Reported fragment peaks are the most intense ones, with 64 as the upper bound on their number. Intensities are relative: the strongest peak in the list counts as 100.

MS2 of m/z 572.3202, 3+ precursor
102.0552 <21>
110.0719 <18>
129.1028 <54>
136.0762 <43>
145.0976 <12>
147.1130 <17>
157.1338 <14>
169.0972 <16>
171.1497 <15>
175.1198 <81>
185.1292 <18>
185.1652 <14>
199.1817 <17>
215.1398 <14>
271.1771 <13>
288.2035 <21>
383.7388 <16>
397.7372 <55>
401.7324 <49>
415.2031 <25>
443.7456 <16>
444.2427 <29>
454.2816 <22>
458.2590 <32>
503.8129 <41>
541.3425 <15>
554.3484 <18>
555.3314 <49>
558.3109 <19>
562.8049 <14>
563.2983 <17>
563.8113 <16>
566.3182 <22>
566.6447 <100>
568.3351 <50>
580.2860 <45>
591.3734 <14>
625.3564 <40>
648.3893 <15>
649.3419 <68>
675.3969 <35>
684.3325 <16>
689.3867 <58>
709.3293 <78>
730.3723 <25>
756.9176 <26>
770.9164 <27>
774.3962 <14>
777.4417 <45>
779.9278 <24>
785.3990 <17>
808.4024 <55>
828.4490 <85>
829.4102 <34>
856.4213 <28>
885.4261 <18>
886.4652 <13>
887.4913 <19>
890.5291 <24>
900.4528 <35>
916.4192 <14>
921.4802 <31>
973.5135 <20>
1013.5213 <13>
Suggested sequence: RVRPVGELVENQYR, probability 99%
Monoisotopic mass: 1713.9275 Da
Matched intensity: 45%
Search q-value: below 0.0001
Protein: DNA-directed RNA polymerase subunit beta (rpoB, Q727C7)
Position in protein: 452-465
Precursor neutral mass: 1713.939 Da
Order not fixed by the main ion series: V2-E7
Fragment matches:
m/z 566.6447: p-17(3+)
m/z 175.1198: y1
m/z 709.3293: y5
m/z 689.3867: b12(2+)
m/z 397.7372: b7(2+)
m/z 808.4024: y6
m/z 568.3351: b10(2+)
m/z 777.4417: b7-17
m/z 580.2860: y4
m/z 136.0762: imm(Y)
m/z 503.8129: b9(2+)
m/z 625.3564: b11(2+)
m/z 921.4802: y7
m/z 770.9164: b13(2+)
m/z 779.9278: y13(2+)
m/z 890.5291: b8-17
m/z 454.2816: b8(2+)
m/z 566.3182: p-18(3+)
m/z 102.0552: imm(E)
m/z 591.3734: b5-17

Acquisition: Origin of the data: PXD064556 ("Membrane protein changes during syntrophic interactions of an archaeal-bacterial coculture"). Species in the dataset: Nitratidesulfovibrio vulgaris str. Hildenborough and Methanococcus maripaludis S2. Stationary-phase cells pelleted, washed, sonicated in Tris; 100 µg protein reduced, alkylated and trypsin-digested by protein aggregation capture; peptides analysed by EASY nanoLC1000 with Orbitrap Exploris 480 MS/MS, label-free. The sample: material: whole cells; medium: CCMA medium, anaerobic, 37 °C; time: stationary phase. Enzymatic digestion was performed using trypsin. Spectra from Orbitrap Exploris 480, fragmentation method HCD.